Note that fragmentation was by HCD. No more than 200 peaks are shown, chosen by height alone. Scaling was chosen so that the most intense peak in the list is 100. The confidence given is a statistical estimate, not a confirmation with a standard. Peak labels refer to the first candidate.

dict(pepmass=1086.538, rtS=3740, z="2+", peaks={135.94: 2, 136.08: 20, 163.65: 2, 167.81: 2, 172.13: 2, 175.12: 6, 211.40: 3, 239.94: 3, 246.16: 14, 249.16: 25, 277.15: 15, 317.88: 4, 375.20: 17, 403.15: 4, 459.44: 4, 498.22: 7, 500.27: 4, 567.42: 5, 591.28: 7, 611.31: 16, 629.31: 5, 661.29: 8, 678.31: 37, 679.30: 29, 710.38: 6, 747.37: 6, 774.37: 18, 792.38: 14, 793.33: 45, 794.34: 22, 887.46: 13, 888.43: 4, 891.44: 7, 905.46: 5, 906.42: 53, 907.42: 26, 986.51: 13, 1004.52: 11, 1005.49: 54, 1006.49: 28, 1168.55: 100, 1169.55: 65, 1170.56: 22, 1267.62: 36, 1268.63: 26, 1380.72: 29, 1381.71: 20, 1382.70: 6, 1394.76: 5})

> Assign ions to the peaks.
y1 +R (175.12), y2 +A (246.16), y3 +E (375.20), y5 +TD (591.28), y6 +S (678.31), y7 +D (793.33), y8 +L (906.42), y9 +V (1005.49), y10 +Y (1168.55), y11 +V (1267.62), y12 +L (1380.72), b2 +YL (277.15), b6 (679.30), b7 +I (792.38), b8 +L (905.46), b9 +V (1004.52), b6-18 (661.29), b7-18 (774.37), b8-18 (887.46), b9-18 (986.51), a2 (249.16), int(EGTD) (403.15), imm Y (136.08), y7 iso1 (794.34), y8 iso1 (907.42), y9 iso1 (1006.49), y10 iso1 (1169.55), y10 iso2 (1170.56), y11 iso1 (1268.63)

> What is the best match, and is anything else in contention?
- YLEGTDILVYVLDSTDEAR 99%